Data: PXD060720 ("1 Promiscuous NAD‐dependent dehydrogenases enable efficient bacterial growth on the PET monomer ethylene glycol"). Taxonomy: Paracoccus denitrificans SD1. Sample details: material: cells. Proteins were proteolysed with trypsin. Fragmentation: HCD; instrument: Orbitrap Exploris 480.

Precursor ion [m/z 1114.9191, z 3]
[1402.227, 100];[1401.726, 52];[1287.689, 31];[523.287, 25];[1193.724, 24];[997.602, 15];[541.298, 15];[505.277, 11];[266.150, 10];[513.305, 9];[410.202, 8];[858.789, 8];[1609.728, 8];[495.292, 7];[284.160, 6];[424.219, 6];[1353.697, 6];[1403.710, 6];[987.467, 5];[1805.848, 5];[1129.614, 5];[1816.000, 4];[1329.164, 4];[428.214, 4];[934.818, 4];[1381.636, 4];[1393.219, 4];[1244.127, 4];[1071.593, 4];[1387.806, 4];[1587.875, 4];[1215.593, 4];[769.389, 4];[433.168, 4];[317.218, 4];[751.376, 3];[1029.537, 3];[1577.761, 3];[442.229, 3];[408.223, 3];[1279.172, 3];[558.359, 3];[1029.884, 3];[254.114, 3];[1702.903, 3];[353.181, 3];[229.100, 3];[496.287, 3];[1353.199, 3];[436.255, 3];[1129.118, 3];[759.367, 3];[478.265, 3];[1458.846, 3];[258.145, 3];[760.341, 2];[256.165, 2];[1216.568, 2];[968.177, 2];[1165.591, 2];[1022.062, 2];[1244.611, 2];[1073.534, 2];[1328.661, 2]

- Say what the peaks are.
  229.100 -> internal PM; 256.165 -> internal AIA; 258.145 -> b3; 266.150 -> internal PSV-H2O; 284.160 -> internal PSV; 317.218 -> y3; 424.219 -> b5-H2O; 433.168 -> internal PGYD; 442.229 -> b5; 513.305 -> a6; 523.287 -> b6-H2O; 541.298 -> b6; 558.359 -> y6; 751.376 -> b8-H2O; 769.389 -> b8; 997.602 -> y11; 1022.062 -> y21(2+); 1071.593 -> y22(2+); 1129.118 -> y23(2+); 1129.614 -> y23(2+)+i; 1193.724 -> y13; 1279.172 -> y26-NH3(2+); 1287.689 -> y26(2+); 1353.199 -> y27(2+); 1353.697 -> y27(2+)+i; 1387.806 -> y15; 1401.726 -> y28(2+); 1402.227 -> y28(2+)+i; 1458.846 -> y16; 1587.875 -> y17; 1702.903 -> y18; 1816.000 -> y19

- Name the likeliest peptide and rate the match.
  1. LGSPSVPMPGYDVQVLDEAGHPVPAGTLGAIAVK, 99%